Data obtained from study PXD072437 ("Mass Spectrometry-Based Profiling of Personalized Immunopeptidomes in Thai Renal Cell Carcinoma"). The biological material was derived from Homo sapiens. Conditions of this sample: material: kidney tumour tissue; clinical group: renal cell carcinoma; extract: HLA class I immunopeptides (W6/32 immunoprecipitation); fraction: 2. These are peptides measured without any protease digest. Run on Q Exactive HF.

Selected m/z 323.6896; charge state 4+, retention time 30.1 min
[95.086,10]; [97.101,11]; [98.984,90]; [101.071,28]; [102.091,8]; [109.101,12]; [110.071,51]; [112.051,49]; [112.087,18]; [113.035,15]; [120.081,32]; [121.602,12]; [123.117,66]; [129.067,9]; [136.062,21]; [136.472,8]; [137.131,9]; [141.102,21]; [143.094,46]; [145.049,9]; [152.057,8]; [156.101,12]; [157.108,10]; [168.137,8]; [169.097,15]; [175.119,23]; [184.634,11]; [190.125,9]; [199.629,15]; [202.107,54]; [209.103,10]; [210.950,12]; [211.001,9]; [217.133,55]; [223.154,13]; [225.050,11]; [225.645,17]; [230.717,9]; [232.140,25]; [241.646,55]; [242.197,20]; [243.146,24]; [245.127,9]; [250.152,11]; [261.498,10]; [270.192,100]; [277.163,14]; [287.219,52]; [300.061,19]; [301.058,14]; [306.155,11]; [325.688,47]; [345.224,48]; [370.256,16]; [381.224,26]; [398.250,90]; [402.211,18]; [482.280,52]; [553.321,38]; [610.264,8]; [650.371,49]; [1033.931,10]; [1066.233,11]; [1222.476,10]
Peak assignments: 101.071 = Imm-Q | 110.071 = Imm-H | 112.087 = Imm-R-NH3 | 120.081 = Imm-F | 141.102 = internal-PA-CO | 157.108 = y1-H2O | 169.097 = internal-PA | 175.119 = y1 | 199.629 = b3²⁺ | 209.103 = internal-AH | 217.133 = internal-PF-CO | 232.140 = y2 | 241.646 = y4²⁺ | 242.197 = a2 | 245.127 = internal-PF | 270.192 = b2 | 277.163 = y5²⁺ | 306.155 = internal-PAH | 325.688 = y6²⁺ | 345.224 = y3 | 370.256 = a3 | 381.224 = b3-NH3 | 398.250 = b3 | 482.280 = y4 | 553.321 = y5 | 650.371 = y6
Peptide: RLQPFPAHIGR, probability 99%
Mods: none | Theoretical neutral mass: 1290.7309 Da | Mass error: -1.3 ppm | Share of listed intensity explained: 54% | Cleavages seen: 8 of 10 | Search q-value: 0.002 | Source protein: ARF GTPase-activating protein GIT2 (GIT2, Q14161) | Residues: 540-550 | Residues whose order the peaks leave open: R1-L2, P4-F5